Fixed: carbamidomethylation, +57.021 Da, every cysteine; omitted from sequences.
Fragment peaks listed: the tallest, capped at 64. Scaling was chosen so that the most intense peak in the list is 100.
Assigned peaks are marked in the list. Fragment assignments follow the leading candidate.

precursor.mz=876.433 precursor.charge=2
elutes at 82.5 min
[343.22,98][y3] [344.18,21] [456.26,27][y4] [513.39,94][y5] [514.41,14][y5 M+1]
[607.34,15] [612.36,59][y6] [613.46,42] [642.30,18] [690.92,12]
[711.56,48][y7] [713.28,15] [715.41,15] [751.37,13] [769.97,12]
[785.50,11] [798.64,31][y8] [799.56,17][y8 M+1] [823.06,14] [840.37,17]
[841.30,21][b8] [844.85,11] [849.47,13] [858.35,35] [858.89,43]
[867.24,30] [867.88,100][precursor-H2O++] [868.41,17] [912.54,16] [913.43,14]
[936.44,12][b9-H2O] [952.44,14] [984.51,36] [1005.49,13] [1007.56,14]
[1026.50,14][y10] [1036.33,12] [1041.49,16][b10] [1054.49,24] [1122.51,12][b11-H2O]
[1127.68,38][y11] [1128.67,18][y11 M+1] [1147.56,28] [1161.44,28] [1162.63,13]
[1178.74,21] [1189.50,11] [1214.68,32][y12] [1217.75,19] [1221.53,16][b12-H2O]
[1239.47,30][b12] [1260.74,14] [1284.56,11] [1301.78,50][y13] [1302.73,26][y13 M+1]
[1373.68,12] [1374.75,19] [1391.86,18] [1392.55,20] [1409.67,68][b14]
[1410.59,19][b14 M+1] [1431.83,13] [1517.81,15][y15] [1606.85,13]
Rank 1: M[Oxidation]SSESSTDLSVVGLPVK (0.99)
PTMs: oxidation on M1; Formula: C73H126N18O29S; Theoretical neutral mass: 1750.8659 Da; Share of listed intensity explained: 54%; Bonds covered: 12 of 16; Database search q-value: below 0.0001; From protein: Diaminopimelate decarboxylase (AB1Y20_009082, A0AB34K3T7); Location: 272-288; Taxon: Prymnesium parvum; Neutral mass: 1750.851 Da; Residues whose order the peaks leave open: M1-S2, S3-E4, P15-K17

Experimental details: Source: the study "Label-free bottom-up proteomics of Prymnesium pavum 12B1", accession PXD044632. The sample derives from Prymnesium parvum. Conditions of this sample: strain: 12B1; material: lyophilized cell pellet; extract: tryptic peptides (urea/SDS lysate). enzyme=trypsin. Acquisition details: instrument Orbitrap Fusion, fragmentation CID. The fragment scans are low resolution (about ±0.5 m/z).